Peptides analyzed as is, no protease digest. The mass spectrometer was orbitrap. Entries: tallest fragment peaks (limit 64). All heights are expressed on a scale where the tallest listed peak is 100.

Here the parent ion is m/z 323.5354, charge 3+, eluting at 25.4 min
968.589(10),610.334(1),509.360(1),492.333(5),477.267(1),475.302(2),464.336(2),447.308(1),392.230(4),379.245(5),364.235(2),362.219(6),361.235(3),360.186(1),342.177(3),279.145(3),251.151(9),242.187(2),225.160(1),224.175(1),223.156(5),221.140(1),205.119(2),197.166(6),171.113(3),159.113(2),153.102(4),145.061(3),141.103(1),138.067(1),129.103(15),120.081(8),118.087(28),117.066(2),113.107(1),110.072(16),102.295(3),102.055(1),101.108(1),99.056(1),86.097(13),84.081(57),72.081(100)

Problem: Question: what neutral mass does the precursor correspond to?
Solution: Mass (neutral) 967.584 Da, computed as (m/z − 1.00728) × 3.

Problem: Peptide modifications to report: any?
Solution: No, none.

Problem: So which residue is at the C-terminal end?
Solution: Valine [V].

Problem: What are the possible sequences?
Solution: KLHIKGSSV [99%]

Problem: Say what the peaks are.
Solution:
| m/z | ion |
|---|---|
| 118.087 | y1 |
| 205.119 | y2 |
| 477.267 | y5 |
| 242.187 | b2 |
| 379.245 | b3 |
| 492.333 | b4 |
| 224.175 | b2-H2O |
| 225.160 | b2-NH3 |
| 361.235 | b3-H2O |
| 362.219 | b3-NH3 |
| 475.302 | b4-NH3 |
| 101.108 | a1 |
| 464.336 | a4 |
| 968.589 | p |
| 117.066 | int GS-CO |
| 145.061 | int GS |
| 223.156 | int LH-CO |
| 251.151 | int LH |
| 360.186 | int KGSS |
| 364.235 | int LHI |
| 72.081 | imm V |
| 84.081 | imm K-NH3 |
| 86.097 | imm L/I |
| 110.072 | imm H |

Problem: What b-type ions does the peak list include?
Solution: b2, b3 and b4.

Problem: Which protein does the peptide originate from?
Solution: Myeloid leukemia factor 1 (MLF1, P58340), residues 255 to 263.

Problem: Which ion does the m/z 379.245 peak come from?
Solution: That peak, m/z 379.245, is b3: the first 3 residues (KLH), charge 1+.